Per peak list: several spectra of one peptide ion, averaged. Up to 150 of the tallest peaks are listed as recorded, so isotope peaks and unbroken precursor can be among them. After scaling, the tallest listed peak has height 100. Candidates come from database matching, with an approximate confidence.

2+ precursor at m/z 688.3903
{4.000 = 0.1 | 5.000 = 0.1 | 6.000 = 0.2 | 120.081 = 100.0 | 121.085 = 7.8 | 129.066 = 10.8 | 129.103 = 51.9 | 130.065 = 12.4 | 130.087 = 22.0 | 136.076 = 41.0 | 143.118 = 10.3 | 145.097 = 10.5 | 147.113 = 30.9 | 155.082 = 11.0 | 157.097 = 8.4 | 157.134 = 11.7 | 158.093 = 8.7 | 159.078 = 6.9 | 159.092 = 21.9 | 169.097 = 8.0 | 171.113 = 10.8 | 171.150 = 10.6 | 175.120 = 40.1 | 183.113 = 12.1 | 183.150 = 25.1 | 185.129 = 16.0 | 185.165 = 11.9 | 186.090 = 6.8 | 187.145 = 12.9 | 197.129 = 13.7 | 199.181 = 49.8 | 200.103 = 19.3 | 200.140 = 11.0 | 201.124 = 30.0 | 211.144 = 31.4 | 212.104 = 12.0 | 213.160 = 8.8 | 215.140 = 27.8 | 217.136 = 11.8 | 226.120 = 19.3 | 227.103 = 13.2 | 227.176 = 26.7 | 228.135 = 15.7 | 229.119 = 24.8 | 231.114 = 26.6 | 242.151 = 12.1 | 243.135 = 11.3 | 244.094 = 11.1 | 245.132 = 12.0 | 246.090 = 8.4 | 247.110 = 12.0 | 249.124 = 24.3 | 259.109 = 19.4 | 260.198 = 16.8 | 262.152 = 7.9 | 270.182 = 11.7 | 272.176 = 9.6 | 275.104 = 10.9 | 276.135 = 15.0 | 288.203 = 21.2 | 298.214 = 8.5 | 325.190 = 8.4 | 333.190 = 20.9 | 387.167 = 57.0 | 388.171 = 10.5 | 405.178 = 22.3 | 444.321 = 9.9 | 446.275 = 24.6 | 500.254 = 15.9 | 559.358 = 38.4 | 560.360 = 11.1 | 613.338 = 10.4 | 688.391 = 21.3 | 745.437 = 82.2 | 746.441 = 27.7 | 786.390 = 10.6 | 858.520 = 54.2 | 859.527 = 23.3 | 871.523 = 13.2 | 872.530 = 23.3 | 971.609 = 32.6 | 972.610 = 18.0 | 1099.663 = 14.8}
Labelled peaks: 175.120 is y1 +R; 262.152 is y2 +S; 333.190 is y3 +A; 446.275 is y4 +L; 559.358 is y5 +L; 745.437 is y6 +W; 858.520 is y7 +L; 971.609 is y8 +L; 1099.663 is y9 +Q; 405.178 is b3 +EFQ; 158.093 is y1-NH3; 259.109 is b2-H2O; 387.167 is b3-H2O; 500.254 is b4-H2O; 613.338 is b5-H2O; 249.124 is a2; 688.391 is p 2+; 157.134 is internal LA-CO; 159.078 is internal AS; 185.129 is internal LA; 199.181 is internal LL-CO; 227.176 is internal LL; 242.151 is internal QL; 276.135 is internal FQ; 298.214 is internal LLA; 120.081 is F immonium; 159.092 is W immonium; 121.085 is F immonium isotope; 388.171 is b3-H2O isotope; 560.360 is y5 isotope; 746.441 is y6 isotope; 859.527 is y7 isotope; 972.610 is y8 isotope
Top hit: EFQLLWLLASR (0.99)
Mods: none | Theoretical neutral mass: 1374.7660 Da | Cleavages seen: 9 of 10 | Protein: Transcriptional regulatory protein HprR (hprR, P76340) | Location: 152-162 | Stretches of unproven order: E1-F2

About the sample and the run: In terms of species, the sample is from Escherichia coli. Acquired with HCD fragmentation.